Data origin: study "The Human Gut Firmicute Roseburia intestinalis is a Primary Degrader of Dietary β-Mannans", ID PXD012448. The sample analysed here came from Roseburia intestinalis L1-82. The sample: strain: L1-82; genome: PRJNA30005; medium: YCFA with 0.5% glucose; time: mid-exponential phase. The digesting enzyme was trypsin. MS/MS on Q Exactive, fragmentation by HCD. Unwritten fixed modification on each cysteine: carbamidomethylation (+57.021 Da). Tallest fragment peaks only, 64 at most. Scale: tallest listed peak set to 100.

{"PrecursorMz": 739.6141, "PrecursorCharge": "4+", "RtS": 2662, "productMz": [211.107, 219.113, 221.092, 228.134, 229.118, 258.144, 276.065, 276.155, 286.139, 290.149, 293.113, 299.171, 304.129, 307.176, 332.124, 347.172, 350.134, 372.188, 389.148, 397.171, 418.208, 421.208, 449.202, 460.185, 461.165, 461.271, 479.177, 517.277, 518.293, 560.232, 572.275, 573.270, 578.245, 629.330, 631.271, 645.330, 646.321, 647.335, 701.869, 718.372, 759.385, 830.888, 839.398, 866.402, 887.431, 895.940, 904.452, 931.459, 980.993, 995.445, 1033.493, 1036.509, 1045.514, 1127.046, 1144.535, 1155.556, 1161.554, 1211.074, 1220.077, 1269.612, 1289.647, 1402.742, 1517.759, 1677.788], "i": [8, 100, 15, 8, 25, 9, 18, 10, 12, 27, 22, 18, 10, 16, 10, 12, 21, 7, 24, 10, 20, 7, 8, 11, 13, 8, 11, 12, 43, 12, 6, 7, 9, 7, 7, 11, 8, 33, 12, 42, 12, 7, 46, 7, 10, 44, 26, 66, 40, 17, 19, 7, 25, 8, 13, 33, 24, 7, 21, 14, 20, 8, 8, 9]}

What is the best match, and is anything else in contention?
AFAQVEGYEVALCDIKQEWAEGGKEK [0.99]

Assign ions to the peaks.
m/z 276.155: y2
m/z 461.271: y4
m/z 518.293: y5
m/z 647.335: y6
m/z 718.372: y7
m/z 904.452: y8
m/z 1033.493: y9
m/z 1161.554: y10
m/z 1289.647: y11
m/z 645.330: y11^2+
m/z 1402.742: y12
m/z 701.869: y12^2+
m/z 1517.759: y13
m/z 759.385: y13^2+
m/z 1677.788: y14
m/z 839.398: y14^2+
m/z 895.940: y15^2+
m/z 931.459: y16^2+
m/z 980.993: y17^2+
m/z 1045.514: y18^2+
m/z 1127.046: y19^2+
m/z 1155.556: y20^2+
m/z 1220.077: y21^2+
m/z 1269.612: y22^2+
m/z 219.113: b2
m/z 290.149: b3
m/z 418.208: b4
m/z 517.277: b5
m/z 646.321: b6
m/z 866.402: b8
m/z 995.445: b9
m/z 258.144: y2-H2O
m/z 629.330: y6-H2O
m/z 887.431: y8-NH3
m/z 1144.535: y10-NH3
m/z 572.275: y10-H2O^2+
m/z 830.888: y14-NH3^2+
m/z 1036.509: y18-H2O^2+
m/z 211.107: int. VE-H2O
m/z 221.092: int. GY
m/z 228.134: int. QV
m/z 229.118: int. VE
m/z 276.065: int. CD
m/z 286.139: int. VEG
m/z 293.113: int. YE
m/z 299.171: int. AQV
m/z 332.124: int. EGY-H2O
m/z 347.172: int. FAQ
m/z 350.134: int. EGY
m/z 372.188: int. EGGK
m/z 389.148: int. LCD
m/z 449.202: int. VEGY
m/z 460.185: int. ALCD
m/z 479.177: int. EGYE